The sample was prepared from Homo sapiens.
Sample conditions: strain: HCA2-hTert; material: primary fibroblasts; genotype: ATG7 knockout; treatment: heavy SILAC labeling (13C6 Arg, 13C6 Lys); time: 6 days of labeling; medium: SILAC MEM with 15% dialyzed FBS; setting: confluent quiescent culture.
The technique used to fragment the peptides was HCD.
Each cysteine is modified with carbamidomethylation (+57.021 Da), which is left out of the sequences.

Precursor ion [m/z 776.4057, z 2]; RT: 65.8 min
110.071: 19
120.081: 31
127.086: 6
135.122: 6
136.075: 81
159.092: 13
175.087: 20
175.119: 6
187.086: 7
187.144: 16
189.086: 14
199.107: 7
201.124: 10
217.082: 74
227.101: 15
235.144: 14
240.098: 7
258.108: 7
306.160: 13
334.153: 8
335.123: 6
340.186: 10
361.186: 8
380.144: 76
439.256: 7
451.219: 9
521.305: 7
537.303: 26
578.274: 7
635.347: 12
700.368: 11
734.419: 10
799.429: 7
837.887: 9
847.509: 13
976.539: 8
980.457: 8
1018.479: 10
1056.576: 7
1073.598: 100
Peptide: SEYVPEIVNFVQK
Estimated confidence: near certain
Could also be: n/a
Formula: C72H110N16O22
Bonds covered: 8 of 12
Protein match: Cysteine--tRNA ligase, cytoplasmic (CARS1, P49589)
Position in protein: 242-254
Annotated peaks: 1073.598 [y_9+] | 136.075 [immonium Y] | 380.144 [b_3+] | 217.082 [b_2+] | 120.081 [immonium F] | 537.303 [y_9++] | 227.101 [int PE] | 189.086 [a_2+] | 847.509 [y_7+] | 635.347 [y_5+] | 700.368 [int PEIVNF] | 734.419 [y_6+] | 340.186 [int PEI] | 976.539 [y_8+] | 361.186 [int VNF] | 439.256 [int VPEI] | 1056.576 [y_9-NH3+] | 521.305 [y_4+] | 199.107 [int PE-CO]